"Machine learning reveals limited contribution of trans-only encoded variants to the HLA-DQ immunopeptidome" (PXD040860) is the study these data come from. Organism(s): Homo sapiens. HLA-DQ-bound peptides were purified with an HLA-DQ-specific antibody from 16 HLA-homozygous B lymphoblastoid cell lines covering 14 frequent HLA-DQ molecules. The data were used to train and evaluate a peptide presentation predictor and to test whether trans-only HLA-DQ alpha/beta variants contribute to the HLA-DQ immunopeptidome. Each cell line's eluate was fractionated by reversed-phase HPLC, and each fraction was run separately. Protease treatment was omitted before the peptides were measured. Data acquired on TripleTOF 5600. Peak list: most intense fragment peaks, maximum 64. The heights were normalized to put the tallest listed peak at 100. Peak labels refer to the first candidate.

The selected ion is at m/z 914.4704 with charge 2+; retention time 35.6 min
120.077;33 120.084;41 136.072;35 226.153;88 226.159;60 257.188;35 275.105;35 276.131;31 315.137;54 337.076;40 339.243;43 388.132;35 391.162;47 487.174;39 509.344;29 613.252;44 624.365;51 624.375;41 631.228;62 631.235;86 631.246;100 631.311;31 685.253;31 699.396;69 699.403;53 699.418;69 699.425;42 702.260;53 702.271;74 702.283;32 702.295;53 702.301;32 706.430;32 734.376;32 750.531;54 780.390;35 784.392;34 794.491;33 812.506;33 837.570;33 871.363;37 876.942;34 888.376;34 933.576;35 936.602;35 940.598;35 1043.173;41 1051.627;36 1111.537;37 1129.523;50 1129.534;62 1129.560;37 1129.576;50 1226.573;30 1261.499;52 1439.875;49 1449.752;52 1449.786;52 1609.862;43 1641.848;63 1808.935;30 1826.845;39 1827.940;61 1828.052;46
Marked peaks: 699.403 y7 | 812.506 y8 | 940.598 y9 | 631.235 b5 | 702.271 b6 | 888.376 b7 | 1129.534 b9 | 1226.573 b10 | 734.376 b12^2+ | 876.942 b15^2+ | 794.491 y8-18 | 685.253 b6-17 | 1111.537 b9-18 | 1449.752 b12-18 | 1827.940 p | 339.243 internal-KLP | 391.162 internal-FQD | 509.344 internal-PKIAV | 624.375 internal-PKIAVD
Candidate sequences:
  [-17.0265]-QEFQDAWKLPKIAVDG [0.99]
Mods: cyclisation to pyroglutamate on the N-terminus
Theoretical neutral mass: 1826.9203 Da
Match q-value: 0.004
From protein: NADPH oxidase 2 (CYBB, P04839)
Organism: Homo sapiens
Residues the ladder does not order: Q1-D5, K11-I12, A13-D15